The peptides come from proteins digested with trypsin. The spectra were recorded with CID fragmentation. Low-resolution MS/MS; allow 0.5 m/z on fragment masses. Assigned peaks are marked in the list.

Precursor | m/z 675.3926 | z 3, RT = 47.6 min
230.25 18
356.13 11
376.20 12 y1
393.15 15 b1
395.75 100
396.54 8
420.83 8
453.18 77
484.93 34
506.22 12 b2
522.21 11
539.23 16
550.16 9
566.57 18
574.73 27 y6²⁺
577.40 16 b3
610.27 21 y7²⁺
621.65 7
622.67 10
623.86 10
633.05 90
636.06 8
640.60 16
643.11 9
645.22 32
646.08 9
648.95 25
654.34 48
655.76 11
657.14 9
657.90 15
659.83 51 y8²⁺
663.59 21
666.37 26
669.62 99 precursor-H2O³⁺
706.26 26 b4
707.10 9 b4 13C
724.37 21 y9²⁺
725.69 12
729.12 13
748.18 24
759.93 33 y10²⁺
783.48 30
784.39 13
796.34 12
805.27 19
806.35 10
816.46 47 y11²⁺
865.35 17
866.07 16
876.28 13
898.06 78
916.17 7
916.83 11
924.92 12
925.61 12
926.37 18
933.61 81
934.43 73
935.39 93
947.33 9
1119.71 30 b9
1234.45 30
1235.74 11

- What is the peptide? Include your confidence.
  (tmt)-YLAEVAAGDD(cam)K(tmt)K(tmt)
Match probability: 0.85

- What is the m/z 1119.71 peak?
  The ion b9 gives the peak at m/z 1119.71; it corresponds to the first 9 residues (YLAEVAAGD), charge 1+.

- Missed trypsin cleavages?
  No cut occurred after K11, so the count is 1.

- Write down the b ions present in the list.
  b1, b2, b3, b4 and b9.

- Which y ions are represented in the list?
  y1, y6, y7, y8, y9, y10 and y11.